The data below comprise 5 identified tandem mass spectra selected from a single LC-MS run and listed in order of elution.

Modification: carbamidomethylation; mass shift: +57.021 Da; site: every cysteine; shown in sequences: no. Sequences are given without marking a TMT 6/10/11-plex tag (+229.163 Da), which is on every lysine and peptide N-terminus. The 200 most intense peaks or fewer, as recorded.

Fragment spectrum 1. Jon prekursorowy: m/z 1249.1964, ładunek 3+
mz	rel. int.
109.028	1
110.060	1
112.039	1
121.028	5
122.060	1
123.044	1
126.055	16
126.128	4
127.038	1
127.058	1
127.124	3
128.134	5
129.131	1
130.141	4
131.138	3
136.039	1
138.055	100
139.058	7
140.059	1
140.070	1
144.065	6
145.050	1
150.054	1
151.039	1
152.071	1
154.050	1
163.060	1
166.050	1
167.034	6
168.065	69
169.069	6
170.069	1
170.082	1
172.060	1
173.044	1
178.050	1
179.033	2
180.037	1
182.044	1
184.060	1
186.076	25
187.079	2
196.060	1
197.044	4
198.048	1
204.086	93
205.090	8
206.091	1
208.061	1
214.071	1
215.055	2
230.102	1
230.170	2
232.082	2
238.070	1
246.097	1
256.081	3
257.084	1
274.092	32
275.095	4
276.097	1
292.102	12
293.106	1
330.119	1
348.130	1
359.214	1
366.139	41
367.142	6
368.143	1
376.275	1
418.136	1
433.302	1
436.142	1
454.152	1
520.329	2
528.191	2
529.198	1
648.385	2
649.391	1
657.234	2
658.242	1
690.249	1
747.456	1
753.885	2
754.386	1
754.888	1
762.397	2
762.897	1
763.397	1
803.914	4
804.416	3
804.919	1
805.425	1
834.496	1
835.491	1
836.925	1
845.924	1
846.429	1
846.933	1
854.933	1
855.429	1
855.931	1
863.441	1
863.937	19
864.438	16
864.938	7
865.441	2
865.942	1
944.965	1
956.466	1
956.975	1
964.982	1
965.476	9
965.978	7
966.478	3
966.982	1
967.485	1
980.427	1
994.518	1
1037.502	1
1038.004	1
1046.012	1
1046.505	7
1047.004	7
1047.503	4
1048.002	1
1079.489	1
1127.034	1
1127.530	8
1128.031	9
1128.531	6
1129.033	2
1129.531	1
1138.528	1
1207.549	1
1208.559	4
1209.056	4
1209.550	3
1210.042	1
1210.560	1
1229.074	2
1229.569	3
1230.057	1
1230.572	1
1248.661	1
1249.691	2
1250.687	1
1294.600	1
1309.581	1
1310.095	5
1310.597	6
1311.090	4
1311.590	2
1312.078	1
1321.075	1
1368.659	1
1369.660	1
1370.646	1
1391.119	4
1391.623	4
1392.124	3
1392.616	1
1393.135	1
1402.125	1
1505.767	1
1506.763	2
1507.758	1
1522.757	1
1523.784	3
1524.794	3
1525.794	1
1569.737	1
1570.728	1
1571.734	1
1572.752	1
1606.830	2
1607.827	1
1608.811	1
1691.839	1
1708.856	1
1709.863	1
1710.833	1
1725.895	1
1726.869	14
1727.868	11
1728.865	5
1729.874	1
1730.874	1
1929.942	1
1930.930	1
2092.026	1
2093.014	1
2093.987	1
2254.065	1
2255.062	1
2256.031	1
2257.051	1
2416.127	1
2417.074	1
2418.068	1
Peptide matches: {"EGNCSVQSGK carrying about 2222 Da of N-glycan of unsettled composition": "probable, 90%"}
Neutral mass: 3744.567 Da
Explained peaks:
mz,ion
138.055,HexNAc fragment oxonium
204.086,HexNAc oxonium
168.065,HexNAc-2H2O oxonium
366.139,HexHexNAc oxonium
274.092,NeuAc-H2O oxonium
186.076,HexNAc-H2O oxonium
863.937,Y1++
864.438,Y1++ isotope
1726.869,Y1
292.102,NeuAc oxonium
1727.868,Y1 isotope
1128.031,Y4++ isotope
965.476,Y2++
1127.530,Y4++
205.090,HexNAc oxonium isotope
1047.004,Y3++ isotope
1046.505,Y3++
864.938,Y1++ 2nd isotope
965.978,Y2++ isotope
139.058,HexNAc fragment oxonium isotope
367.142,HexHexNAc oxonium isotope
144.065,HexNAc fragment oxonium
169.069,HexNAc-2H2O oxonium isotope
1128.531,Y4++ 2nd isotope
1728.865,Y1 2nd isotope
128.134,reporter
1209.056,Y5++ isotope
1208.559,Y5++
275.095,NeuAc-H2O oxonium isotope
130.141,reporter
1047.503,Y3++ 2nd isotope
126.128,reporter
966.478,Y2++ 2nd isotope
1523.784,Y0
131.138,reporter
127.124,reporter
1209.550,Y5++ 2nd isotope
1524.794,Y0 isotope
657.234,HexHexNAcNeuAc oxonium
230.170,tag ion
1129.033,Y4++ 3rd isotope
762.397,Y0++
865.441,Y1++ 3rd isotope
187.079,HexNAc-H2O oxonium isotope
648.385,y4
520.329,y3
528.191,Hex2HexNAc oxonium
129.131,reporter
1729.874,Y1 3rd isotope
1048.002,Y3++ 3rd isotope
293.106,NeuAc oxonium isotope
368.143,HexHexNAc oxonium 2nd isotope
1525.794,Y0 2nd isotope
966.982,Y2++ 3rd isotope
762.897,Y0++ isotope
1210.042,Y5++ 3rd isotope
206.091,HexNAc oxonium 2nd isotope
763.397,Y0++ 2nd isotope
658.242,HexHexNAcNeuAc oxonium isotope
649.391,y4 isotope
276.097,NeuAc-H2O oxonium 2nd isotope
529.198,Hex2HexNAc oxonium isotope

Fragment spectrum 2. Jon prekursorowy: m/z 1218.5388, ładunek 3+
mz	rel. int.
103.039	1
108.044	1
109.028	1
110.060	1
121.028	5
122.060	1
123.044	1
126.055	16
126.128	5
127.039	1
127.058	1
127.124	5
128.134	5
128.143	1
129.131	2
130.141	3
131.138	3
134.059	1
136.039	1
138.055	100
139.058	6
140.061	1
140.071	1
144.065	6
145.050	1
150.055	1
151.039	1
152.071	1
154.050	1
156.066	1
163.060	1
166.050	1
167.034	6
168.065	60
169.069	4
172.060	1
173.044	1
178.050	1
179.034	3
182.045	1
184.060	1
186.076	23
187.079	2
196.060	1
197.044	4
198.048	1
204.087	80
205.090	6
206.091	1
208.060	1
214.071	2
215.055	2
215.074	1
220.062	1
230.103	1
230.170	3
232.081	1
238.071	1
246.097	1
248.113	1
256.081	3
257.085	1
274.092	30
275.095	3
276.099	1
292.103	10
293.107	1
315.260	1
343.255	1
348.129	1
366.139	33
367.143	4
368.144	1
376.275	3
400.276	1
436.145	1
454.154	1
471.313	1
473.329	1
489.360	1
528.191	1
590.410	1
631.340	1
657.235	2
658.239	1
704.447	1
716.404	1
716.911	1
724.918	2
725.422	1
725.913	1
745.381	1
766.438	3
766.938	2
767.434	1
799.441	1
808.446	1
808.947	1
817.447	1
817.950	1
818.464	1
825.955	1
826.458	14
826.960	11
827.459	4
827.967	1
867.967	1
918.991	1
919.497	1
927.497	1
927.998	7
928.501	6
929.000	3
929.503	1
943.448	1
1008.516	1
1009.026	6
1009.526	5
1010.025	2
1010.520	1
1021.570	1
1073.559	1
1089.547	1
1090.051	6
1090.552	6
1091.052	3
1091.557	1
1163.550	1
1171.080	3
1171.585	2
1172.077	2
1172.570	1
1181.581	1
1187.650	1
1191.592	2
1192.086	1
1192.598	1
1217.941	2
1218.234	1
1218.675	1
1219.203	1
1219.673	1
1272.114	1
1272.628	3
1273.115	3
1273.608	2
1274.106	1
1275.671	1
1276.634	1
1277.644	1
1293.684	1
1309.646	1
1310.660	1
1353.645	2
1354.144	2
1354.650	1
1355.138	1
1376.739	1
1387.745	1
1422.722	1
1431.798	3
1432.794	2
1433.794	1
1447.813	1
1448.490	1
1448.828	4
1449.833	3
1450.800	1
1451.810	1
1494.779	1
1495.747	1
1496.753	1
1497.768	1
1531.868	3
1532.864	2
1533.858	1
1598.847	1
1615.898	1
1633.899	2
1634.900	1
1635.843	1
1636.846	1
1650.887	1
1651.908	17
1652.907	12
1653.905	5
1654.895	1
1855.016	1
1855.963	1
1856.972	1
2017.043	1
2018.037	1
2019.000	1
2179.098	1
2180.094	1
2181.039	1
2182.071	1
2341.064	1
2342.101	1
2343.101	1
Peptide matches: {"LGACN[+2204.7724]NTLK": "probable, 90%"}
Error: -0.0 ppm | Backbone bonds with an ion: 2 of 8 | Neutral mass: 3652.595 Da
Explained peaks:
mz,ion
138.055,HexNAc fragment oxonium
204.087,HexNAc oxonium
168.065,HexNAc-2H2O oxonium
366.139,HexHexNAc oxonium
274.092,NeuAc-H2O oxonium
186.076,HexNAc-H2O oxonium
1651.908,Y1
826.458,Y1++
1652.907,Y1 isotope
826.960,Y1++ isotope
292.103,NeuAc oxonium
927.998,Y2++
1090.051,Y4++
1090.552,Y4++ isotope
139.058,HexNAc fragment oxonium isotope
205.090,HexNAc oxonium isotope
1009.026,Y3++
144.065,HexNAc fragment oxonium
928.501,Y2++ isotope
127.124,reporter
128.134,reporter
1653.905,Y1 2nd isotope
126.128,reporter
1009.526,Y3++ isotope
169.069,HexNAc-2H2O oxonium isotope
367.143,HexHexNAc oxonium isotope
1448.828,Y0
827.459,Y1++ 2nd isotope
130.141,reporter
131.138,reporter
230.170,tag ion
275.095,NeuAc-H2O oxonium isotope
376.275,y1
1091.052,Y4++ 2nd isotope
1449.833,Y0 isotope
929.000,Y2++ 2nd isotope
1171.080,Y5++
129.131,reporter
1010.025,Y3++ 2nd isotope
1171.585,Y5++ isotope
187.079,HexNAc-H2O oxonium isotope
724.918,Y0++
1172.077,Y5++ 2nd isotope
657.235,HexHexNAcNeuAc oxonium
2179.098,Y4
725.422,Y0++ isotope
343.255,b1
1855.016,Y2
2017.043,Y3
1091.557,Y4++ 3rd isotope
2180.094,Y4 isotope
528.191,Hex2HexNAc oxonium
2018.037,Y3 isotope
293.107,NeuAc oxonium isotope
1654.895,Y1 3rd isotope
827.967,Y1++ 3rd isotope
368.144,HexHexNAc oxonium 2nd isotope
206.091,HexNAc oxonium 2nd isotope
1010.520,Y3++ 3rd isotope
658.239,HexHexNAcNeuAc oxonium isotope
929.503,Y2++ 3rd isotope
276.099,NeuAc-H2O oxonium 2nd isotope
140.061,HexNAc fragment oxonium 2nd isotope
1172.570,Y5++ 3rd isotope

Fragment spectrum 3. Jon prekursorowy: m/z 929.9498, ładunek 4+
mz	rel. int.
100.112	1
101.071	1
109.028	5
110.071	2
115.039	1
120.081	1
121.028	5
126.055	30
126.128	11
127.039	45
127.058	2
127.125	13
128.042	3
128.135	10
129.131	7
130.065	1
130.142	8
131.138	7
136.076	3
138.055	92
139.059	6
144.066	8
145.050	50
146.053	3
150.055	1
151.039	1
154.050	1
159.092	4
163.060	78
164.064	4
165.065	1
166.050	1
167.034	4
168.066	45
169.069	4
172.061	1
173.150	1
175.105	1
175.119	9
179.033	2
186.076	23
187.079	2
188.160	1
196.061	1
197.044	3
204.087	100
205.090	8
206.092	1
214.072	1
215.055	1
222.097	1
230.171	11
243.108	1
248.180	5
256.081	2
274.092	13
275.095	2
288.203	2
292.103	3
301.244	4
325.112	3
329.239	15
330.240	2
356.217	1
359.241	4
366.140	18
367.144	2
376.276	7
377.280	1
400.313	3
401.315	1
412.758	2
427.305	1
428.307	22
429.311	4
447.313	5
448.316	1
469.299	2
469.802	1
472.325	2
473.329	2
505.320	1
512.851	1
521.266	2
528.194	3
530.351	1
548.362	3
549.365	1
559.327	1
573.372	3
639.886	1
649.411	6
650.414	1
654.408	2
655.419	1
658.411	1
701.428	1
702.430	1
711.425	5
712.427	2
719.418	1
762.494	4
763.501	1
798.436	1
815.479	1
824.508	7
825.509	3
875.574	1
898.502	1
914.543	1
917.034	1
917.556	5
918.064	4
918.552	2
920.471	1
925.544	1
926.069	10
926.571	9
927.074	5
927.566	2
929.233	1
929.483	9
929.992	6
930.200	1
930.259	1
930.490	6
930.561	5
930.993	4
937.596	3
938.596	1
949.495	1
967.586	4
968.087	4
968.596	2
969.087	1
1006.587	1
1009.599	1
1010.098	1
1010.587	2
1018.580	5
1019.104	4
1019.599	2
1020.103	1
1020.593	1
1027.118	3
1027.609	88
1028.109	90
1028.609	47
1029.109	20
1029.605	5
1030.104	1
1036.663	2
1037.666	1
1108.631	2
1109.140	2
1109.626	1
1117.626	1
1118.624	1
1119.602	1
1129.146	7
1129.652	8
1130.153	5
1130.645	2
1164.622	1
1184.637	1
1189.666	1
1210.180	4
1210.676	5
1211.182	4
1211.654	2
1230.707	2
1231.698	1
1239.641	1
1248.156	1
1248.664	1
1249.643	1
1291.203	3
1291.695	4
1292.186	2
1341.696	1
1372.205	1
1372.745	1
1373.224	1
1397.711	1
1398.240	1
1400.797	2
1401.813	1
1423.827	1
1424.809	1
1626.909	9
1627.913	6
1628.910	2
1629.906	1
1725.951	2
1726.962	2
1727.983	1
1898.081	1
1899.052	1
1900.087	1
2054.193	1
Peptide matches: {"VVPEGILVNQTLAIR plus an N-glycan near 1865 Da; its composition is open, taking the precursor as the M+1 isotope peak": "probable, 90%"}
Neutral mass: 3715.770 Da
Explained peaks:
mz,ion
204.087,HexNAc oxonium
138.055,HexNAc fragment oxonium
168.066,HexNAc-2H2O oxonium
186.076,HexNAc-H2O oxonium
428.307,b2
366.140,HexHexNAc oxonium
329.239,b1
127.125,reporter
126.128,reporter
230.171,tag ion
128.135,reporter
926.069,Y0++
926.571,Y0++ isotope
175.119,y1
205.090,HexNAc oxonium isotope
144.066,HexNAc fragment oxonium
130.142,reporter
1129.652,Y2++ isotope
129.131,reporter
1129.146,Y2++
824.508,b6
131.138,reporter
139.059,HexNAc fragment oxonium isotope
1210.676,Y3++ isotope
711.425,b5
927.074,Y0++ 2nd isotope
1130.153,Y2++ 2nd isotope
429.311,b2 isotope
1210.180,Y3++
1291.695,Y4++ isotope
359.241,y3
169.069,HexNAc-2H2O oxonium isotope
1211.182,Y3++ 2nd isotope
301.244,a1
937.596,b7
528.194,Hex2HexNAc oxonium
825.509,b6 isotope
1291.203,Y4++
400.313,a2
573.372,y5
288.203,y2
367.144,HexHexNAc oxonium isotope
472.325,y4
654.408,b4
330.240,b1 isotope
187.079,HexNAc-H2O oxonium isotope
1292.186,Y4++ 2nd isotope
1036.663,b8
1130.645,Y2++ 3rd isotope
712.427,b5 isotope
701.428,y6
938.596,b7 isotope
1037.666,b8 isotope
206.092,HexNAc oxonium 2nd isotope
401.315,a2 isotope
702.430,y6 isotope
101.071,Imm-Q
243.108,int(NQ)

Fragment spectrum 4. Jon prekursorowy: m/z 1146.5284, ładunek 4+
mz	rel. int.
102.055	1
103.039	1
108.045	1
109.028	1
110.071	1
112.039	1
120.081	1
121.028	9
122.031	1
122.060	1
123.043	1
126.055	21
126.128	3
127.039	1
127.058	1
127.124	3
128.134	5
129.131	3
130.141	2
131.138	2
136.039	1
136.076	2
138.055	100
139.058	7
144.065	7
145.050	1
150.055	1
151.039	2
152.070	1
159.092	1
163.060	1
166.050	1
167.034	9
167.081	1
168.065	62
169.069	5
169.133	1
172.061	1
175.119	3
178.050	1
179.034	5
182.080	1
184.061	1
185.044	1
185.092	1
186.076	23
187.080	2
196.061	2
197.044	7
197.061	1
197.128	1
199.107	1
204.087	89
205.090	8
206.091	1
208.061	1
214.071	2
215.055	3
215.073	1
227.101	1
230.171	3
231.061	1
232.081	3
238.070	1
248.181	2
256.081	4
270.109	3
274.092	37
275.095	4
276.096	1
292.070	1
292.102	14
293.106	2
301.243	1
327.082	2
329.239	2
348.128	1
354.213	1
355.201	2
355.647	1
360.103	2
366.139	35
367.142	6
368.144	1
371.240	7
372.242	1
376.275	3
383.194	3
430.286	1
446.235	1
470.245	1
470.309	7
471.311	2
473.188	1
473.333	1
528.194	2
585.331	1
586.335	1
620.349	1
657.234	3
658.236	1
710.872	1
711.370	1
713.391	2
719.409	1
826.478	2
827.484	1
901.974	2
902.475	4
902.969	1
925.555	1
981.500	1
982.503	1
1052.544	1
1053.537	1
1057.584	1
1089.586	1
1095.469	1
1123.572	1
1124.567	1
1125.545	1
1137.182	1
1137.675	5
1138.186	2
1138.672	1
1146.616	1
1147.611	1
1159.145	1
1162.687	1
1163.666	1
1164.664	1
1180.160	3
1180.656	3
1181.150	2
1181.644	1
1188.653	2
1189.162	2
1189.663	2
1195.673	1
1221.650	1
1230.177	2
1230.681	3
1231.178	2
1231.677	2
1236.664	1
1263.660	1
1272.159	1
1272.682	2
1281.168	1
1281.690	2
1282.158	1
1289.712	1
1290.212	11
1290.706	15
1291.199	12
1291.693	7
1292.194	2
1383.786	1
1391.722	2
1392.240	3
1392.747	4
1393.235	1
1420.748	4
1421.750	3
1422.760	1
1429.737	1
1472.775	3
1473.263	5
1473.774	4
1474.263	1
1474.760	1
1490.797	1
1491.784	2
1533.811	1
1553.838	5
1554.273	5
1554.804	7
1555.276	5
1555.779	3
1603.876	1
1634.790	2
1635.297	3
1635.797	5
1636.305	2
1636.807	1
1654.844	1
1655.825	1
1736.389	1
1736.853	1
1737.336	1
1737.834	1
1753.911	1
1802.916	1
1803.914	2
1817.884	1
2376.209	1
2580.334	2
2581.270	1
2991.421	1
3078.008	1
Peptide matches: {"VTN[+2204.7724]QTLSLSFMVLQDVPVR at M+2": "probable, 90%"}
Backbone bonds with an ion: 8 of 18 | Neutral mass: 4582.084 Da (M+2 peak)
Explained peaks:
mz,ion
138.055,HexNAc fragment oxonium
204.087,HexNAc oxonium
168.065,HexNAc-2H2O oxonium
274.092,NeuAc-H2O oxonium
366.139,HexHexNAc oxonium
186.076,HexNAc-H2O oxonium
1290.706,Y1++ isotope
292.102,NeuAc oxonium
1291.199,Y1++ 2nd isotope
1290.212,Y1++
205.090,HexNAc oxonium isotope
470.309,y4
1291.693,Y1++ 3rd isotope
144.065,HexNAc fragment oxonium
371.240,y3
139.058,HexNAc fragment oxonium isotope
367.142,HexHexNAc oxonium isotope
128.134,reporter
169.069,HexNAc-2H2O oxonium isotope
275.095,NeuAc-H2O oxonium isotope
1473.774,y13-H2O isotope
230.171,tag ion
175.119,y1
127.124,reporter
126.128,reporter
129.131,reporter
1472.775,y13-H2O
657.234,HexHexNAcNeuAc oxonium
1189.162,Y0++ isotope
471.311,y4 isotope
293.106,NeuAc oxonium isotope
329.239,b1
131.138,reporter
1391.722,Y2++
1188.653,Y0++
187.080,HexNAc-H2O oxonium isotope
1272.682,y11-H2O
528.194,Hex2HexNAc oxonium
130.141,reporter
1189.663,Y0++ 2nd isotope
826.478,y7
713.391,y6
1490.797,y13
120.081,Imm-F
206.091,HexNAc oxonium 2nd isotope
169.133,int(VP-CO)
354.213,y3-NH3
368.144,HexHexNAc oxonium 2nd isotope
585.331,y5
658.236,HexHexNAcNeuAc oxonium isotope
827.484,y7 isotope
276.096,NeuAc-H2O oxonium 2nd isotope
197.128,int(VP)
372.242,y3 isotope
586.335,y5 isotope

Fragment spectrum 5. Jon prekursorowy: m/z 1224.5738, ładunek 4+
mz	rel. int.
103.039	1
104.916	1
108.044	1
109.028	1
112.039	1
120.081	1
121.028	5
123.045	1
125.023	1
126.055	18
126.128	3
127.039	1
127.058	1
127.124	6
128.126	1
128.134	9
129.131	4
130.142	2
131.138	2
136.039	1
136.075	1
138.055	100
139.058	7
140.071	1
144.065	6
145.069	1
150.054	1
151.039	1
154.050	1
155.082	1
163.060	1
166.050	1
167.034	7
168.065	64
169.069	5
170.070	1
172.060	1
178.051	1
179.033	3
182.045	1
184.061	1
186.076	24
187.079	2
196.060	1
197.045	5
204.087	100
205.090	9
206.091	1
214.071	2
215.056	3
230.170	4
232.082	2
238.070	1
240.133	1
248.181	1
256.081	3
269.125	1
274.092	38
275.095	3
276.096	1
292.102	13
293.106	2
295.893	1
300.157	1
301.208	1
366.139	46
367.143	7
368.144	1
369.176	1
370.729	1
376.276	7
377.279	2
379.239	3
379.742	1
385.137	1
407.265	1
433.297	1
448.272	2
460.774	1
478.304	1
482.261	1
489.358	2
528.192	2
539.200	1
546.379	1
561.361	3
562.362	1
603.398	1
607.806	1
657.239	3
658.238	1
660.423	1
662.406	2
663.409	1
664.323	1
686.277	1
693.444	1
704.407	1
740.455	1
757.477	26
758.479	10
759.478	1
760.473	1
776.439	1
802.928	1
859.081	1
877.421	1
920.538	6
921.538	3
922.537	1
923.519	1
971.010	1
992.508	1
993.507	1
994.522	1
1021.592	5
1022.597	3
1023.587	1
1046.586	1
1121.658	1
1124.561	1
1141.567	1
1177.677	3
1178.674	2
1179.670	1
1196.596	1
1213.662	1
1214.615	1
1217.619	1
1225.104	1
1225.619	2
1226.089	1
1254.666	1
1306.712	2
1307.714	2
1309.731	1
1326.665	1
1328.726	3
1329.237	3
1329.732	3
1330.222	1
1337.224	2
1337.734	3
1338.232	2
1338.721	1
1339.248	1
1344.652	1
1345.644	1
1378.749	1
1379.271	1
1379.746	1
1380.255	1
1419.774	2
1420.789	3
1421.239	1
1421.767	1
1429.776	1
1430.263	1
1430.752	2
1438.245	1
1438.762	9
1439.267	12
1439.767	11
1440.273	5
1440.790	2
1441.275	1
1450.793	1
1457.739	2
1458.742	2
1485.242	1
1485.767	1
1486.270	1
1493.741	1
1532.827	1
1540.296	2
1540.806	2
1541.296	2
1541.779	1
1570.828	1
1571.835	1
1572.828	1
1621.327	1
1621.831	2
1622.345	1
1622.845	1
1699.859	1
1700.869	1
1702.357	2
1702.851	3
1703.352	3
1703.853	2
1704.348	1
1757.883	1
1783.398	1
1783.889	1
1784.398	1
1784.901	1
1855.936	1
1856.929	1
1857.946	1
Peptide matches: {"AFITNFSMIIEGVTYPGNIK with an N-glycan of about 2222 Da, composition not settled": "probable, 90%"}
Neutral mass: 4894.266 Da
Explained peaks:
mz,ion
138.055,HexNAc fragment oxonium
204.087,HexNAc oxonium
168.065,HexNAc-2H2O oxonium
366.139,HexHexNAc oxonium
274.092,NeuAc-H2O oxonium
757.477,y5
186.076,HexNAc-H2O oxonium
292.102,NeuAc oxonium
1439.267,Y1++ isotope
1439.767,Y1++ 2nd isotope
758.479,y5 isotope
128.134,reporter
1438.762,Y1++
205.090,HexNAc oxonium isotope
139.058,HexNAc fragment oxonium isotope
376.276,y1
367.143,HexHexNAc oxonium isotope
144.065,HexNAc fragment oxonium
127.124,reporter
920.538,y6
169.069,HexNAc-2H2O oxonium isotope
1021.592,y7
1440.273,Y1++ 3rd isotope
230.170,tag ion
129.131,reporter
126.128,reporter
657.239,HexHexNAcNeuAc oxonium
1177.677,y9
275.095,NeuAc-H2O oxonium isotope
1702.851,Y4++ isotope
1337.734,Y0++ isotope
1703.352,Y4++ 2nd isotope
1022.597,y7 isotope
379.239,y5++
561.361,b3
921.538,y6 isotope
528.192,Hex2HexNAc oxonium
1306.712,y10
448.272,b2
130.142,reporter
187.079,HexNAc-H2O oxonium isotope
1621.831,Y3++ isotope
489.358,y2
1178.674,y9 isotope
131.138,reporter
1337.224,Y0++
293.106,NeuAc oxonium isotope
1338.232,Y0++ 2nd isotope
1703.853,Y4++ 3rd isotope
662.406,b4
1307.714,y10 isotope
377.279,y1 isotope
1702.357,Y4++
1621.327,Y3++
368.144,HexHexNAc oxonium 2nd isotope
923.519,b6
759.478,y5 2nd isotope
660.423,y4
136.075,Imm-Y
1622.345,Y3++ 2nd isotope
1622.845,Y3++ 3rd isotope
269.125,int(PGN)
603.398,y3
460.774,y6++
206.091,HexNAc oxonium 2nd isotope
658.238,HexHexNAcNeuAc oxonium isotope
155.082,int(PG)
379.742,y5++ isotope
1179.670,y9 2nd isotope
276.096,NeuAc-H2O oxonium 2nd isotope
562.362,b3 isotope
128.126,reporter
922.537,y6 2nd isotope
145.069,HexNAc fragment oxonium isotope
170.070,HexNAc-2H2O oxonium 2nd isotope
663.409,b4 isotope
300.157,int(IEG)

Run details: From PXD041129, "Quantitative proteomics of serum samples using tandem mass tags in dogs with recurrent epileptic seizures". Origin (species): Canis lupus. Sample conditions: material: serum. Digestion of the proteins employed trypsin. Mass spectrometer: Q Exactive.